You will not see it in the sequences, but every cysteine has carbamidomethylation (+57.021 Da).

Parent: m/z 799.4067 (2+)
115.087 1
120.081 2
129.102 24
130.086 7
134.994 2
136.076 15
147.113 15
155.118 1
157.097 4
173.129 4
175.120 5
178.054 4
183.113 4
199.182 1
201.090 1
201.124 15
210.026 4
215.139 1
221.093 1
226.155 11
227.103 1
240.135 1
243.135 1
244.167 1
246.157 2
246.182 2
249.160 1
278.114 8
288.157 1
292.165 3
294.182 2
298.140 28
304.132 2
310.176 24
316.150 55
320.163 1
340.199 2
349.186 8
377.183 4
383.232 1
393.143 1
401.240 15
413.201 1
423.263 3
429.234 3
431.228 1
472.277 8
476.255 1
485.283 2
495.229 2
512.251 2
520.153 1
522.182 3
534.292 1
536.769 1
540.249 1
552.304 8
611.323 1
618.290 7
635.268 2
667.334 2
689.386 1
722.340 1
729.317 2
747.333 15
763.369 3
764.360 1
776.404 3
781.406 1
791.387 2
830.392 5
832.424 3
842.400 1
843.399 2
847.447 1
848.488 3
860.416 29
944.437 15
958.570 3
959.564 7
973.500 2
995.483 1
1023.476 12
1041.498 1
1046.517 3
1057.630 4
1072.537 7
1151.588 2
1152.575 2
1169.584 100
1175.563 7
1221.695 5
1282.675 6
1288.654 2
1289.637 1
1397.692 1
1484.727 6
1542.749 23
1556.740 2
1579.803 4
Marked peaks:
147.11,y1
310.18,y2
423.26,y3
552.30,y4
667.33,y5
830.39,y6
944.44,y7
1072.54,y8
536.77,y8(2+)
1169.58,y9
1282.68,y10
1397.69,y11
1484.73,y12
201.12,b2
316.15,b3
429.23,b4
1046.52,b9
1175.56,b10
1288.65,b11
129.10,y1-18
130.09,y1-17
292.17,y2-18
534.29,y4-18
183.11,b2-18
298.14,b3-18
173.13,a2
288.16,a3
401.24,a4
215.14,int(EI-28)
226.16,int(PK)
243.14,int(EI)
278.11,int(NY)
340.20,int(PKN)
393.14,int(NYD)
413.20,int(SDIP)
522.18,int(NYDE)
618.29,int(PKNYD)
747.33,int(PKNYDE)
136.08,imm. Y
Candidates:
1) LSDIPKNYDEIYK, probability 99%
Precursor mass error: -2.9 ppm; Backbone bonds with an ion: 12 of 12; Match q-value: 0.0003; Protein match: Endoplasmic reticulum transmembrane helix translocase (SPF1, P39986); Residues: 614-626; Species: Saccharomyces cerevisiae; Neutral mass: 1596.799 Da; Order not fixed by the main ion series: none

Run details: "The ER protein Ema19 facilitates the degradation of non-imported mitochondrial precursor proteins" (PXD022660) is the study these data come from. Species in the dataset: Chlamydomonas reinhardtii and Saccharomyces cerevisiae. Conditions of this sample: material: cell lysate; medium: full medium with 2% glucose; extract: GFP-Trap co-immunoprecipitation, on-bead tryptic digest. Proteins were digested with trypsin. Data were collected on Q Exactive HF. Multiply charged fragments may be listed at their singly charged m/z, since the data were charge-deconvoluted.